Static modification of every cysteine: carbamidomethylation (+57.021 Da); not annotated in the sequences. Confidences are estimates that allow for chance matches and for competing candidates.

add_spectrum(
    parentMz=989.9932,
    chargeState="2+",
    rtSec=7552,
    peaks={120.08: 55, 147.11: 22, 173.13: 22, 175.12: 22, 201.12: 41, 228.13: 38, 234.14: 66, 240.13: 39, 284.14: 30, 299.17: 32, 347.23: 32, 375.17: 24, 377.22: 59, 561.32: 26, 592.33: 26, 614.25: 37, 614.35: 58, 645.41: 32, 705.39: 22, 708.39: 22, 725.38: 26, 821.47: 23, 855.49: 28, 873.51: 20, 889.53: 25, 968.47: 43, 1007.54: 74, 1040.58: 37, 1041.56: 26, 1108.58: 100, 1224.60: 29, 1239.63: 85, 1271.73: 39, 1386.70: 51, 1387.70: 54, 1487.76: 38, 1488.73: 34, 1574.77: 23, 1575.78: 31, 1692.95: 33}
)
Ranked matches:
#1 VTGFSTFMTGELFDVISK (0.99)
Modified residues: none | Formula: C91H139N19O28S | Mass error: -2.0 ppm | Backbone bonds with an ion: 13 of 17 | Measured neutral mass: 1977.972 Da | Residues the ladder does not order: V1-T2, G3-F4, G10-E11, D14-V15
Identified fragments:
147.11	y1
234.14	y2
347.23	y3
561.32	y5
708.39	y6
821.47	y7
1007.54	y9
1108.58	y10
1239.63	y11
1386.70	y12
1487.76	y13
1574.77	y14
201.12	b2
240.13	b3-H2O
173.13	a2
120.08	F immonium
1387.70	y12 iso1
1575.78	y14 iso1
Apparently also in the isolation window: VQAVVGELQGEKIDIIPWSQDPATFVVNALQPAEVAK (4+, m/z 990.79): b2 228.13, b3 299.17, y6 614.35, y8 855.49, y10 1040.58, b16 1692.95

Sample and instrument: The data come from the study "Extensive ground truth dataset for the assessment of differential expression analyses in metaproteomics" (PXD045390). The digest was prepared with trypsin. Instrument and fragmentation method: Orbitrap Exploris 480, HCD.